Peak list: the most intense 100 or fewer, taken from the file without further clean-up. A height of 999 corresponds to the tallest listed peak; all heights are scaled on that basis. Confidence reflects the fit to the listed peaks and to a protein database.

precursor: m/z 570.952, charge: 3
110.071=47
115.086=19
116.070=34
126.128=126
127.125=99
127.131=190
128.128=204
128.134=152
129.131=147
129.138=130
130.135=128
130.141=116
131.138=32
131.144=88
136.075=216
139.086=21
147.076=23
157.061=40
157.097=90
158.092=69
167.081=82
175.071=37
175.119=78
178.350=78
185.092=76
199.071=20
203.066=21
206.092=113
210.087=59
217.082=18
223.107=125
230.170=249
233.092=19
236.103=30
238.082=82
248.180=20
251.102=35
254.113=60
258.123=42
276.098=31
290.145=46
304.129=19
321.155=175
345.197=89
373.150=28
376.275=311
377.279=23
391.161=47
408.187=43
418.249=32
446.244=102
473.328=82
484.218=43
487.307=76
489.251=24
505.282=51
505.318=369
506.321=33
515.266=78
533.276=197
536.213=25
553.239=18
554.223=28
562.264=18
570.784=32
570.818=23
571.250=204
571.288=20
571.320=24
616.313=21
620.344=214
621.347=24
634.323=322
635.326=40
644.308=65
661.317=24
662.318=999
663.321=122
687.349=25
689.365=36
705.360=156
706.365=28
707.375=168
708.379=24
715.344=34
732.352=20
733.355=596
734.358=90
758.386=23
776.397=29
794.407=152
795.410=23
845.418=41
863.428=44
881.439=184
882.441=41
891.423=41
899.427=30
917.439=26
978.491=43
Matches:
* (tmt)-DTSEAPSSSDEK(tmt) | firm
Molecular formula: C64[13C]8H117N15[15N]2O30
Observed mass: 1709.834 Da
Peak assignments: y1 = 376.275, y2 = 505.318, y3 = 620.344, y4 = 707.375, y5 = 794.407, y6 = 881.439, y7 = 978.491, b1 = 345.197, b2 = 446.244, b3 = 533.276, b4 = 662.318, b5 = 733.355, b7 = 917.439, y2-H2O = 487.307, y4-H2O = 689.365, y5-H2O = 776.397, y6-H2O = 863.428, b3-H2O = 515.266, b4-H2O = 644.308, b5-H2O = 715.344, b7-H2O = 899.427, a2 = 418.249, a3 = 505.282, a4 = 634.323, a5 = 705.360, SS-CO internal = 147.076, SS-H2O internal = 157.061, PS-CO internal = 157.097, PS-H2O internal = 167.081, SS internal = 175.071, PS internal = 185.092, SE-H2O internal = 199.071, SD internal = 203.066, SE internal = 217.082, tag ion = 230.170, reporter = 126.128, reporter = 127.125, reporter = 127.131, reporter = 128.128, reporter = 128.134, reporter = 129.131, reporter = 129.138, reporter = 130.135, reporter = 130.141, reporter = 131.138, reporter = 131.144, y1 iso1 = 377.279, y2 iso1 = 506.321, y3 iso1 = 621.347, a4 iso1 = 635.326, b4 iso1 = 663.321, a5 iso1 = 706.365, y4 iso1 = 708.379, b5 iso1 = 734.358, y5 iso1 = 795.410, y6 iso1 = 882.441

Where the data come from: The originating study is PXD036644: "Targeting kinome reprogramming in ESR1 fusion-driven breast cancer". Species in the dataset: Homo sapiens and Mus musculus. The study profiles proteome, phosphoproteome and enriched kinome of estrogen receptor-positive breast cancer patient-derived xenograft tumors, including ESR1 fusion-driven models, to find kinase reprogramming that could be targeted. Tumors were compared in multiplexed TMT experiments with deep fractionation and by targeted kinobead assays. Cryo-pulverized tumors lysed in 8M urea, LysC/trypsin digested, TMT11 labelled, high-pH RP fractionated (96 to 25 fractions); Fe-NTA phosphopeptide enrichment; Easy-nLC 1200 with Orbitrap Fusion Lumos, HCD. The sample: material: patient-derived xenograft tumor; clinical group: ER-positive breast cancer; fraction: 04. Proteins were subjected to digestion with trypsin. Fragmentation technique: HCD.